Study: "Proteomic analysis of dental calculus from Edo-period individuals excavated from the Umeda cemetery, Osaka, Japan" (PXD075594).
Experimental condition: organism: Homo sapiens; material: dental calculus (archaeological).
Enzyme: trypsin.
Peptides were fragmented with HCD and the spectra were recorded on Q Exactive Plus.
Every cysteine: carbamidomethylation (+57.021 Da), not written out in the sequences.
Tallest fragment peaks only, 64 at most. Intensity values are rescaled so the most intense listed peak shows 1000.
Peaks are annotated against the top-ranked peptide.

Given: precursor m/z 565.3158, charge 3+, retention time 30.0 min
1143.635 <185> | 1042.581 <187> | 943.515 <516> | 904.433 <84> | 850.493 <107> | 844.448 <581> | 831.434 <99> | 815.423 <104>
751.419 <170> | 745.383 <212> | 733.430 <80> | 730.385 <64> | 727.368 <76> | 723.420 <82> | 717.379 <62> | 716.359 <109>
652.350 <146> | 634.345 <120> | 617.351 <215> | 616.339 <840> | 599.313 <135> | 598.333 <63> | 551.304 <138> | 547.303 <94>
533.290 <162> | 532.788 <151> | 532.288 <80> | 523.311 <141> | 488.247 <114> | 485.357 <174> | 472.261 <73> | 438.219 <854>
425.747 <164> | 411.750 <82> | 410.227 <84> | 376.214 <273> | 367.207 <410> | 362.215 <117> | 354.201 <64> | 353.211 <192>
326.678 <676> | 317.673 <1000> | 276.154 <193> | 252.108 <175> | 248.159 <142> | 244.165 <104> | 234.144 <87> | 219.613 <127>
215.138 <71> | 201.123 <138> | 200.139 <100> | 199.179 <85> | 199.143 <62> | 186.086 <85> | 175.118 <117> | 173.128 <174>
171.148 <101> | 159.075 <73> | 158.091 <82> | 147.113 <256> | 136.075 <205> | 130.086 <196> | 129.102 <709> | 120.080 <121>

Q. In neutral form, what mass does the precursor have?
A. A neutral mass of 1692.926 Da follows from (m/z − 1.00728) × 3.

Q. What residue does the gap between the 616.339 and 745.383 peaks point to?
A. A gap of 129.044 fits glutamate (E), residue mass 129.043.

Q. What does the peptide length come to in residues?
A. Length: 15 residues.

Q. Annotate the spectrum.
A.
- 129.102: y1-18
- 130.086: y1-17
- 147.113: y1
- 171.148: internal-VV-28
- 173.128: internal-TV-28
- 199.143: internal-VV
- 201.123: internal-TV
- 215.138: internal-IT
- 219.613: b4^2+
- 234.144: y2
- 276.154: b5^2+
- 317.673: b6-18^2+
- 326.678: b6^2+
- 367.207: b7-18^2+
- 376.214: b7^2+
- 410.227: a4
- 425.747: b8^2+
- 438.219: b4
- 472.261: y8^2+
- 523.311: a5
- 533.290: b5-18
- 551.304: b5
- 598.333: y5-18
- 599.313: y5-17
- 616.339: y5
- 634.345: b6-18
- 652.350: b6
- 723.420: a7
- 727.368: y6-18
- 745.383: y6
- 751.419: b7
- 844.448: y7
- 850.493: b8
- 943.515: y8
- 1042.581: y9
- 1143.635: y10

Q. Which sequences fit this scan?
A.
1) RGSHITVVVEPRESK	99%

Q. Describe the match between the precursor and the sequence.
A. Error in ppm: -0.9 (calculated m/z 565.3163).

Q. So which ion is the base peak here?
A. At m/z 317.673 the ion is b6-18^2+, which denotes the first 6 residues (RGSHIT), charge 2+ after loss of water.

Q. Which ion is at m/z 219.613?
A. Ion: b4^2+. m/z: 219.613. Corresponds to the first 4 residues (RGSH), charge 2+.